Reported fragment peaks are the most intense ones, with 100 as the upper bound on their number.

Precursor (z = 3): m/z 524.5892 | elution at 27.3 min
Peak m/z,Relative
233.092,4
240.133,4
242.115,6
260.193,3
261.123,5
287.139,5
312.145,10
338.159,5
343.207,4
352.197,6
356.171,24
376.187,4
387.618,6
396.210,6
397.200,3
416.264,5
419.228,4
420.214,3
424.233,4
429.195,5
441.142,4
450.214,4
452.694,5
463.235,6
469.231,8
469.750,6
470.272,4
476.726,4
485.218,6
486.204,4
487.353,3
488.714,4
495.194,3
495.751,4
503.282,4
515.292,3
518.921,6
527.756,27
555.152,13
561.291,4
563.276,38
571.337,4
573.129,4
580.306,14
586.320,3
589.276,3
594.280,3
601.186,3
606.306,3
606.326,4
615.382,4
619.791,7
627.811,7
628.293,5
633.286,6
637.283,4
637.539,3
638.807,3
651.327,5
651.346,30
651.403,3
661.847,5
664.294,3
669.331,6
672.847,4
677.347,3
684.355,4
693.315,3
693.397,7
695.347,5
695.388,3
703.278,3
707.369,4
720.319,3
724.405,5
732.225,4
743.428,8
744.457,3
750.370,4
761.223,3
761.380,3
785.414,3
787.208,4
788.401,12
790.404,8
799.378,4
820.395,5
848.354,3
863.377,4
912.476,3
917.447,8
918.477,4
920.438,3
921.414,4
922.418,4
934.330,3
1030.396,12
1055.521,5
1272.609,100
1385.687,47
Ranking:
* DAIFAHEHALYER - 99%
Mods: none
Calculated mass: 1570.7528 Da
Explained intensity: 48%
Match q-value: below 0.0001
Species: Caulobacter vibrioides
Precursor neutral mass: 1570.746 Da
Ion assignments: 287.139: y2-NH3; 356.171: internal-FAH; 450.214: y7-H2O 2+; 518.921: precursor-NH3 3+; 527.756: y8 2+; 563.276: y9 2+; 580.306: y4; 627.811: y10-H2O 2+; 628.293: y10-NH3 2+; 651.346: y5; 684.355: y11-H2O 2+; 788.401: y6; 917.447: y7; 921.414: b8; 922.418: b8 iso1; 1272.609: y10; 1385.687: y11

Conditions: Taxon: Caulobacter vibrioides NA1000. Conditions of this sample: strain: NA1000; medium: PYE. Proteolysis: trypsin. Which instrument? timsTOF Pro.